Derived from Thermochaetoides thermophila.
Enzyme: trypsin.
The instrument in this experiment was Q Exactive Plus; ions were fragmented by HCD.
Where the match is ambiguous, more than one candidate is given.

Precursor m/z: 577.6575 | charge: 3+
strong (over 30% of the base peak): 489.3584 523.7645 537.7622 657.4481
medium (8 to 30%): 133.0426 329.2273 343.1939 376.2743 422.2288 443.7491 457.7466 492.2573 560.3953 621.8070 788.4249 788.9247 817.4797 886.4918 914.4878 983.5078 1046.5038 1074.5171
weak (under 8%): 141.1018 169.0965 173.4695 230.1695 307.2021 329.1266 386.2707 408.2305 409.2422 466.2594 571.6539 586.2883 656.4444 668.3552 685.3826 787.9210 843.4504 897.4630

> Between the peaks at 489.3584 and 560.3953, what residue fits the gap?
The peaks are 71.0369 apart, matching alanine (A) with residue mass 71.0371.

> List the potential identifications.
[TMT6plex]-RPSDASAC[Carbamidomethyl]PALK[TMT6plex] (0.99)

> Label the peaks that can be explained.
- y1, 376.27
- y2, 489.36
- y3, 560.40
- y4, 657.45
- y4++, 329.23
- y5, 817.48
- y5++, 409.24
- b1, 386.27
- b4, 685.38
- b4++, 343.19
- b6, 843.45
- b6++, 422.23
- b7, 914.49
- b7++, 457.75
- b8, 1074.52
- b8++, 537.76
- b9++, 586.29
- b10++, 621.81
- b4-NH3, 668.36
- b7-NH3, 897.46
- a7, 886.49
- precursor-H2O+++, 571.65
- int(PA-CO), 141.10
- int(PA), 169.10
- int(AC[Carbamidomethyl]P), 329.13
- imm(C(cam)), 133.04
- tag ion, 230.17

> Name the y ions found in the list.
y1, y2, y3, y4 and y5.

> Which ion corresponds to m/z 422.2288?
m/z 422.2288: b6++, the first 6 residues (RPSDAS), charge 2+.

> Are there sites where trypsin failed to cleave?
No site was missed.

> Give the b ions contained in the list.
b1, b4, b6, b7, b8, b9 and b10.